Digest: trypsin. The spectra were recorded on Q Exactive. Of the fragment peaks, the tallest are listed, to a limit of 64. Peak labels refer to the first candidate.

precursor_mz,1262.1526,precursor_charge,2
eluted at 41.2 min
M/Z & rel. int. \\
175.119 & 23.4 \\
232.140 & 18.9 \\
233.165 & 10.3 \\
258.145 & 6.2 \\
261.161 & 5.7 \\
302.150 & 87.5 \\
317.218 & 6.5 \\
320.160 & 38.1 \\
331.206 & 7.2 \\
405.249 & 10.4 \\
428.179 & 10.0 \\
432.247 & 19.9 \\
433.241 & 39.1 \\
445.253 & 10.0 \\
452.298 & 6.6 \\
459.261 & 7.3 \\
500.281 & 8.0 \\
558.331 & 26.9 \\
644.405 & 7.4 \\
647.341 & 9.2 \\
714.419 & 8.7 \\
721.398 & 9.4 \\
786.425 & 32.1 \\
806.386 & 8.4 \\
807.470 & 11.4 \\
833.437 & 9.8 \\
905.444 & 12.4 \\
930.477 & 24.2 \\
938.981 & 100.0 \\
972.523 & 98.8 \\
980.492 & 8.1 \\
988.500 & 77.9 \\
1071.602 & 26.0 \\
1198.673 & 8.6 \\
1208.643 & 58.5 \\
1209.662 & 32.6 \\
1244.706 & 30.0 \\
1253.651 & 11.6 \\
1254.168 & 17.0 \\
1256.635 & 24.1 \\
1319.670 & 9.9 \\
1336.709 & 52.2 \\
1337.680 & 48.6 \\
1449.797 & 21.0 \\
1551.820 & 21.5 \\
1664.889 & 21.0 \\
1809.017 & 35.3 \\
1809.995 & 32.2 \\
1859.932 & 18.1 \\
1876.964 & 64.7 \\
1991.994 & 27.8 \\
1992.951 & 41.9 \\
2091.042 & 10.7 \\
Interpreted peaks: 175.119 is y1; 232.140 is y2; 331.206 is y3; 445.253 is y4; 558.331 is y5; 786.425 is y7; 972.523 is y9; 1071.602 is y10; 1208.643 is y11; 1336.709 is y12; 1449.797 is y13; 1664.889 is y15; 1876.964 is y17; 938.981 is y17^2+; 1991.994 is y18; 2091.042 is y19; 320.160 is b3; 433.241 is b4; 647.341 is b6; 1319.670 is y12-NH3; 1859.932 is y17-NH3; 930.477 is y17-NH3^2+; 302.150 is b3-H2O; 405.249 is a4; 1253.651 is p-NH3^2+; 233.165 is int. FI-CO; 261.161 is int. FI; 428.179 is int. PDNT
Candidates, best first:
#1 ATFIVDPDNTIQHVSVNNLNVGR - 0.99
Theoretical neutral mass: 2522.2877 Da
Explained intensity: 64%
Observed mass: 2522.291 Da